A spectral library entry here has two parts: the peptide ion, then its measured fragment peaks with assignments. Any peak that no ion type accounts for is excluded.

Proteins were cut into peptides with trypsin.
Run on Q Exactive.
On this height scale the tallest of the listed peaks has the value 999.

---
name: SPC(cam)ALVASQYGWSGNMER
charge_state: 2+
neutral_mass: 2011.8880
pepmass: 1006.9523
moz: [167.081, 175.119, 230.097, 258.091, 329.128, 345.120, 345.161, 398.153, 416.158, 529.244, 693.295, 936.395, 1099.463, 1314.559, 1385.589, 1484.655]
h: [83, 92, 111, 190, 650, 211, 168, 118, 460, 209, 158, 672, 326, 633, 999, 312]
ann: ["b2-H2O", "y1", "int PC(cam)-CO", "int PC(cam)", "int PC(cam)A", "b3", "int C(cam)AL", "b4-H2O", "b4", "b5", "y6", "y8", "y9", "y11", "y12", "y13"]
Certainty: 99%